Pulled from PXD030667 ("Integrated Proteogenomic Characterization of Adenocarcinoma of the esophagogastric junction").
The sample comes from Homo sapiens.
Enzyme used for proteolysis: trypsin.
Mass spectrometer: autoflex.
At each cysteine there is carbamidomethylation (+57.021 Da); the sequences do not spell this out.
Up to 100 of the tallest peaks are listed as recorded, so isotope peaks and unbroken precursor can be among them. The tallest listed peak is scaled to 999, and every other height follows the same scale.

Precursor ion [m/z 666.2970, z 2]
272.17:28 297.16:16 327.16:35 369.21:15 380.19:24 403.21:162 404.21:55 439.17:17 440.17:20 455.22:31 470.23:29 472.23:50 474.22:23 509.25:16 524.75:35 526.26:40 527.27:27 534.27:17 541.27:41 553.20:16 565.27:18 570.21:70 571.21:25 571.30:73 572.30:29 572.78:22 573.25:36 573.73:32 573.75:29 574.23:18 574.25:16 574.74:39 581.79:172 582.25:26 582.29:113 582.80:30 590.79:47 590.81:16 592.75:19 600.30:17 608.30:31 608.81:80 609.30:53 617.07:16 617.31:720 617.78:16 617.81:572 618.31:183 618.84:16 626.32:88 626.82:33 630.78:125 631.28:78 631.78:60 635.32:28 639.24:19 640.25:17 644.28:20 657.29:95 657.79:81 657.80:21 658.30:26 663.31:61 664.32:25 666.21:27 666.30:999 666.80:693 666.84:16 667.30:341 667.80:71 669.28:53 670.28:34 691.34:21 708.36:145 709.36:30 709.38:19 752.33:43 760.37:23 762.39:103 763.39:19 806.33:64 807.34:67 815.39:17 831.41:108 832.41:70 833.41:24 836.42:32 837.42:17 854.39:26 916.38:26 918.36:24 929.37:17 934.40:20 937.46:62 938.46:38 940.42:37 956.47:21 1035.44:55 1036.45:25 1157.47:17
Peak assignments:
y3: 403.21
y4: 570.21
y5: 669.28
y6: 806.33
y7: 934.40
y8: 1035.44
y9++: 582.25
y10++: 630.78
b5: 526.26
b6: 663.31
b7: 762.39
b8: 929.37
b10: 1157.47
y4-H3PO4: 472.23
y5-H3PO4: 571.30
y6-H3PO4: 708.36
y7-H3PO4: 836.42
y7-H2O: 916.38
y8-H3PO4: 937.46
y9-H2O++: 573.25
y9-NH3++: 573.73
y10-H3PO4++: 581.79
b4-H2O: 380.19
b8-H3PO4: 831.41
a6: 635.32
p-H3PO4++: 617.31
p-H2O++: 657.29
p++: 666.30
PQT internal: 327.16
PQTQ internal: 455.22
y3 iso1: 404.21
y4 iso1: 571.21
y5-H3PO4 iso1: 572.30
y9-H2O++ iso1: 573.75
y9-NH3++ iso1: 574.23
y9-H2O++ iso2: 574.25
y10-H3PO4++ iso1: 582.29
y10-H3PO4++ iso2: 582.80
p-H3PO4++ iso1: 617.81
p-H3PO4++ iso2: 618.31
y10++ iso1: 631.28
y10++ iso2: 631.78
p-H2O++ iso1: 657.79
b6 iso1: 664.32
p++ iso1: 666.80
p++ iso2: 667.30
p++ iso3: 667.80
y5 iso1: 670.28
y6-H3PO4 iso1: 709.36
b7 iso1: 763.39
y6 iso1: 807.34
b8-H3PO4 iso1: 832.41
b8-H3PO4 iso2: 833.41
y7-H3PO4 iso1: 837.42
y8-H3PO4 iso1: 938.46
y8 iso1: 1036.45
Best match: APQTQHVS[Phospho]PMR - 0.99
PTMs: phosphorylation on S8
Chemical formula: C52H87N18O19PS
Explained intensity: 84%
Bond coverage: 9 of 10
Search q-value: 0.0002
Neutral mass: 1330.579 Da
Residues whose order the peaks leave open: P9-M10